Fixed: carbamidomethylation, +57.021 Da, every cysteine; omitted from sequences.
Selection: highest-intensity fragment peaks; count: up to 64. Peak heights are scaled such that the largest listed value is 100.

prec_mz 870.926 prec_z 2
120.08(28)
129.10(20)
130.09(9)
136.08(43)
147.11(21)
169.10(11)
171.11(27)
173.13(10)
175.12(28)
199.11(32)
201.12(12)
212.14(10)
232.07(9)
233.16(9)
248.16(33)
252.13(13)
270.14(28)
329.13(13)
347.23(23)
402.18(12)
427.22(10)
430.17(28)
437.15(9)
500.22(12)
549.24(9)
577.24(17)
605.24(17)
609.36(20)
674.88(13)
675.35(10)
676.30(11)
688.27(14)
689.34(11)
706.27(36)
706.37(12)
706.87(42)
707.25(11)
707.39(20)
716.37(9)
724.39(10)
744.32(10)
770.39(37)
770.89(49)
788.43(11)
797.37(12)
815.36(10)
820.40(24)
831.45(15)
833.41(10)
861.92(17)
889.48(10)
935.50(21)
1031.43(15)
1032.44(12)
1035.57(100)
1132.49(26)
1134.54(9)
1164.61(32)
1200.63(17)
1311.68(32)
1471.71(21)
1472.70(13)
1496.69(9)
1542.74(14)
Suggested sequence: TPACFEPTIDYVVTK, high
Modified residues: only the fixed ones
Chemical formula: C79H121N17O25S
Cleavages seen: 11 of 14
Matched peaks:
- 1035.57: y9
- 136.08: immonium Y
- 248.16: y2
- 199.11: b2
- 1311.68: y11
- 1164.61: y10
- 270.14: b3
- 120.08: immonium F
- 430.17: b4
- 171.11: a2
- 1132.49: b10
- 820.40: y14^2
- 347.23: y3
- 1471.71: y12
- 147.11: y1
- 129.10: y1-H2O
- 609.36: y5
- 577.24: b5
- 605.24: internal PACFE
- 861.92: p-H2O^2
- 1542.74: y13
- 688.27: b6-H2O
- 329.13: internal PAC
- 252.13: b3-H2O
- 402.18: a4
- 201.12: internal VT
- 706.37: y6-H2O
- 689.34: internal PTIDYV
- 169.10: internal PA
- 173.13: internal VT-CO
- 427.22: internal PTID
- 724.39: y6
- 232.07: internal AC
- 437.15: internal CFE
- 549.24: a5
- 130.09: y1-NH3

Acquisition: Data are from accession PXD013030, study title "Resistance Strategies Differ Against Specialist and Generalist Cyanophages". The sample: organism: Synechococcus; treatment: cyanophage infection. Proteins were cut into peptides with trypsin. Spectra from Q Exactive, fragmentation method HCD.